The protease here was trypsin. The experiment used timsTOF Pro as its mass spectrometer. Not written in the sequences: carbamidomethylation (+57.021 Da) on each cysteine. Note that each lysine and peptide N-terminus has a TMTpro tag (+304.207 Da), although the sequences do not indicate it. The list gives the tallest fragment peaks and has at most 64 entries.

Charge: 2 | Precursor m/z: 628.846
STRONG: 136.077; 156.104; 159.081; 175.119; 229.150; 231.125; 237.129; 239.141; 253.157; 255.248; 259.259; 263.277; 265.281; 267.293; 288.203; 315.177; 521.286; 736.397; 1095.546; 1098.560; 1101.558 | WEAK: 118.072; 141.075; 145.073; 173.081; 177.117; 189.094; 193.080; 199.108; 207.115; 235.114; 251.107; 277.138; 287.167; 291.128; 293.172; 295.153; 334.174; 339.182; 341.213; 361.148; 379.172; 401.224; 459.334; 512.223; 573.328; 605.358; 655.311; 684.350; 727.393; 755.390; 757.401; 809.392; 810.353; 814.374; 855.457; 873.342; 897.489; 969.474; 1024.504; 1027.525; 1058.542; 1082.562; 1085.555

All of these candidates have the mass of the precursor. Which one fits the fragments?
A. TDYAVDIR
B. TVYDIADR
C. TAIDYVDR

Best fit: A
Matches among the b and y ions: 10 for A, 3 for B and 2 for C.

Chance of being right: 95%
Ion assignments: 136.077 is imm. Y | 175.119 is y(1) | 736.397 is y(6) | 288.203 is y(2) | 521.286 is b(2) | 969.474 is b(6) | 755.390 is b(4) | 287.167 is y(5)(2+) | 727.393 is a(4) | 684.350 is b(3) | 573.328 is y(5) | 1082.562 is b(7)